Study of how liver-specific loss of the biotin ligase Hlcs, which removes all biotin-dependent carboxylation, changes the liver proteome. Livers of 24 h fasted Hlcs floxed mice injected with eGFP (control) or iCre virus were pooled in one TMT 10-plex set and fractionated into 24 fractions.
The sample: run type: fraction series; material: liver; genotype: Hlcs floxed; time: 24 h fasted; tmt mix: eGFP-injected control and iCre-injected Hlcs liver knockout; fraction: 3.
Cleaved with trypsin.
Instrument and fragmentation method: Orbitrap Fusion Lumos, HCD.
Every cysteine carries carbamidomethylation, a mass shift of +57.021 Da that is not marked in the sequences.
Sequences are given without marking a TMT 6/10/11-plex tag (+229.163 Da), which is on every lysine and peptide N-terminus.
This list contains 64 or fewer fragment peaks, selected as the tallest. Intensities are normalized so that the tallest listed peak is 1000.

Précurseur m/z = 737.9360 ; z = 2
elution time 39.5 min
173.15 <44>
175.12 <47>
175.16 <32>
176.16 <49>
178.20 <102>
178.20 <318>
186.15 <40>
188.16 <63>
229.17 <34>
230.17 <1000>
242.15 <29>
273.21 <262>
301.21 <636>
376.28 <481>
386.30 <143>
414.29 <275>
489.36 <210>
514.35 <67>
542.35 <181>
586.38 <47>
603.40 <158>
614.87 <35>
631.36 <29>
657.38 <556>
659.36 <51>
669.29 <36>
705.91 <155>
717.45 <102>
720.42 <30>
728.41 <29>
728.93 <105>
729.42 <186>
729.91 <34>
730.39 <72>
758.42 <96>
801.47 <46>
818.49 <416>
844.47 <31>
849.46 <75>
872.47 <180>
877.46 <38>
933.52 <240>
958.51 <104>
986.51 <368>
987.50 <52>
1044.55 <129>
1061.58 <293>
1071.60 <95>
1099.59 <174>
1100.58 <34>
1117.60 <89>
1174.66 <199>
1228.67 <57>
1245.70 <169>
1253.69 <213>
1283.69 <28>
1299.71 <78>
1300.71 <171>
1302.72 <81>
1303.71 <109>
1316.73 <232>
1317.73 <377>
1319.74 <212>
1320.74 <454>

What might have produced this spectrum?
#1 AIQDTNNLK, probability 99%

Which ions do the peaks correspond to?
tag ion 230.17, IQ internal 242.15, a1 273.21, b1 301.21, y1 376.28, a2 386.30, b2 414.29, y2 489.36, a3 514.35, b3 542.35, y3-NH3 586.38, y3 603.40, b4 657.38, y4 717.45, precursor-H2O^2 728.93, precursor-NH3^2 729.42, b5 758.42, y5-NH3 801.47, y5 818.49, a6 844.47, b6 872.47, y6 933.52, a7 958.51, b7 986.51, y7-NH3 1044.55, y7 1061.58, a8 1071.60, b8 1099.59, y8 1174.66

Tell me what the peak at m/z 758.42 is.
m/z 758.42 represents b5, namely the first 5 residues (AIQDT), charge 1+.

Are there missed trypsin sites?
Zero.

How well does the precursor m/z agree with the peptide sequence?
With a calculated m/z of 737.9351, the error comes to +1.2 ppm.

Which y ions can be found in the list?
y1, y2, y3, y4, y5, y6, y7 and y8.